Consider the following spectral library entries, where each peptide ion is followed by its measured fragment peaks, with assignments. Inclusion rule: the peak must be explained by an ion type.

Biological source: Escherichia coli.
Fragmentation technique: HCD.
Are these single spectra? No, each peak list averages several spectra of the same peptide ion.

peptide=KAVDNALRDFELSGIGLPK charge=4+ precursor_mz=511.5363
147.114 ... 18% (y(1)),
183.114 ... 6% (b(2)-NH3),
200.141 ... 6% (b(2)),
226.156 ... 17% (y(2)-H2O),
228.135 ... 9% (internal-GIG),
244.167 ... 100% (y(2)),
268.167 ... 9% (internal-GLP),
315.168 ... 8% (internal-SGIG),
414.277 ... 41% (y(4)),
483.757 ... 5% (b(9)-NH3^2+),
492.269 ... 19% (b(9)^2+),
527.359 ... 9% (y(5)),
528.281 ... 5% (b(5)),
565.805 ... 22% (b(10)^2+),
584.380 ... 28% (y(6)),
621.815 ... 8% (b(11)-NH3^2+),
630.325 ... 77% (b(11)^2+),
671.413 ... 35% (y(7)),
686.868 ... 12% (b(12)^2+),
749.890 ... 6% (b(14)-H2O^2+),
758.896 ... 6% (b(14)^2+),
1259.647 ... 6% (b(11))
Assignment confidence: 99%